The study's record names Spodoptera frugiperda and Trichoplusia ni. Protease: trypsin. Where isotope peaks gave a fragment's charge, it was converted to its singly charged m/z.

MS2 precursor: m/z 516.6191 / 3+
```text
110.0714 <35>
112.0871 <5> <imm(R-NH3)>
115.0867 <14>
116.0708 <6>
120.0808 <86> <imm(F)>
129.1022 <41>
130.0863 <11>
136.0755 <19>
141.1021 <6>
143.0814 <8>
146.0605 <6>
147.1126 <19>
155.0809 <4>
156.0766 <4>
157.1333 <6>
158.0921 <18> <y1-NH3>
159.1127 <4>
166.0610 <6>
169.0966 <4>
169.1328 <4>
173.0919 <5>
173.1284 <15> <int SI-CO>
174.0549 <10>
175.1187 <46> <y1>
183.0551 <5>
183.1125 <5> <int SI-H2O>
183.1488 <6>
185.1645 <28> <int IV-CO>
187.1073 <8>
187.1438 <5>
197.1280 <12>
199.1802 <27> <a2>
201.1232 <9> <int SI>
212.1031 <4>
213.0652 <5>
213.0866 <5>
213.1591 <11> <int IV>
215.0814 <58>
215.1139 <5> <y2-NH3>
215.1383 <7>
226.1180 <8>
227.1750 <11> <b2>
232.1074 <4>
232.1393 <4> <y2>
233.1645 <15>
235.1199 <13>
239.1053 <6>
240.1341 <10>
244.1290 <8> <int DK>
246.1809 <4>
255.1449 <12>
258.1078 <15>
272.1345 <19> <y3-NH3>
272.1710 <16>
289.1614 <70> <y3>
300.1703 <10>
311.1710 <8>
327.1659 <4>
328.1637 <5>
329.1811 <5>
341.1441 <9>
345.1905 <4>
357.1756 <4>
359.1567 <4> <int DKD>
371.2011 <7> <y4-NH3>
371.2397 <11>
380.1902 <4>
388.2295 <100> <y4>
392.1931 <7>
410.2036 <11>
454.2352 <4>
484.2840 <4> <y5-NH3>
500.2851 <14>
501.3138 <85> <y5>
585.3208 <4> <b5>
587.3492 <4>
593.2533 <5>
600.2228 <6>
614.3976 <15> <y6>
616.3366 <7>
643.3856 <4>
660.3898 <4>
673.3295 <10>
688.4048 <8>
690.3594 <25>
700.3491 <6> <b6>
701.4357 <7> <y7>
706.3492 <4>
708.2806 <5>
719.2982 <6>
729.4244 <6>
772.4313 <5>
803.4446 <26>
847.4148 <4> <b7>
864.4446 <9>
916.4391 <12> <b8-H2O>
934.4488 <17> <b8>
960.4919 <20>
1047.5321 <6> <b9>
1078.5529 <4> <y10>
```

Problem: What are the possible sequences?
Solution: ILDKDDFSIIVGGR
Confidence in the match: confident, 99%

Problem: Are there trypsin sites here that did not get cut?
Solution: 1, C-terminal to K4.

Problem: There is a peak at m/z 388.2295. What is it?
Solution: The peak at m/z 388.2295 comes from y4, that is, the last 4 residues (VGGR), charge 1+.

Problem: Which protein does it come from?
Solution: Semaphorin-1A-like (LOC118277937, A0A9R0DXK2, Spodoptera frugiperda), residues 50 to 63; it is shared, with other genes numbering 2.

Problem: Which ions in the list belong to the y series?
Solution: y1, y2, y3, y4, y5, y6, y7 and y10.